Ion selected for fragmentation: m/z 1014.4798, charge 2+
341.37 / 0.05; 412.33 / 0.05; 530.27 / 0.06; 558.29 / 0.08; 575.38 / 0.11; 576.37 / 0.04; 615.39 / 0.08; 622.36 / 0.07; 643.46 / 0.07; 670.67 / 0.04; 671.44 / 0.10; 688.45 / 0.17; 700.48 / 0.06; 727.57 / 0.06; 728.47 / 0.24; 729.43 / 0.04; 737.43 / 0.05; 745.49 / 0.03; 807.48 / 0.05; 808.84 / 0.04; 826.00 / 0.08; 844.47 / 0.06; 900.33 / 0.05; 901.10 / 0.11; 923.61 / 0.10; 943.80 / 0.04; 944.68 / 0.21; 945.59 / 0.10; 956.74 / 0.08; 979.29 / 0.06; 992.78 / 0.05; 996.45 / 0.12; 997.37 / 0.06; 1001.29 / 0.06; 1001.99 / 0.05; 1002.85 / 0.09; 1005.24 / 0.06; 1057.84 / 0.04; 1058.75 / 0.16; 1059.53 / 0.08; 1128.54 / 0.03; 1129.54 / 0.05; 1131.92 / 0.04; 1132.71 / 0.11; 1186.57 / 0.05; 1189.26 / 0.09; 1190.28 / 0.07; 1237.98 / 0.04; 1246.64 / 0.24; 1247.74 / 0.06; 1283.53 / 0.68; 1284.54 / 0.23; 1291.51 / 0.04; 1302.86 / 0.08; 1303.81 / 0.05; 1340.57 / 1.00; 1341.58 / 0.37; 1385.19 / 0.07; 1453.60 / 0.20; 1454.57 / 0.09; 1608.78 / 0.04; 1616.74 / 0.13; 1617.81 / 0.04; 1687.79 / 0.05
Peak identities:
- 622.36: y6+
- 737.43: y7+ +D
- 900.33: y8+ +Y
- 1129.54: y10+ +DN
- 1186.57: y11+ +G
- 1283.53: y12+ +P
- 1340.57: y13+ +G
- 1453.60: y14+ +I
- 1616.74: y15+ +Y
- 808.84: y15++
- 1687.79: y16+ +A
- 844.47: y16++
- 901.10: y17++ +L
- 341.37: b3+ +NLL
- 412.33: b4+ +A
- 575.38: b5+ +Y
- 688.45: b6+ +I
- 745.49: b7+ +G
- 1128.54: b11+
- 1291.51: b12+ +Y
- 1608.78: b15+ +DAM
- 558.29: b5-NH3+
- 671.44: b6-NH3+
- 728.47: b7-NH3+
- 996.45: y9-H2O+ or b10-H2O+
- 576.37: b5+ isotope
- 729.43: b7-NH3+ isotope
- 1284.54: y12+ isotope
- 1341.58: y13+ isotope
- 1454.57: y14+ isotope
- 1617.81: y15+ isotope
Proposed peptides:
1. NLLAYIGPGDNYDAMSSAR (prob. 0.99)
Matched intensity: 63%
Protein match: Metabotropic glutamate receptor 2 (CGI_10007225, K1QQK5)
Precursor neutral mass: 2026.945 Da
Order not fixed by the main ion series: N1-L2, D10-N11, A14-M15, S16-R19

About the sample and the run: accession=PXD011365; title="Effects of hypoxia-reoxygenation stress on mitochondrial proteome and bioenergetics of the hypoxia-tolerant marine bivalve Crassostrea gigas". Source organism: Magallana gigas. Experimental condition: material: gill mitochondria; extract: phosphoprotein-enriched mitochondrial proteins. Digestion protease: trypsin. The fragment scans are low resolution (about ±0.5 m/z).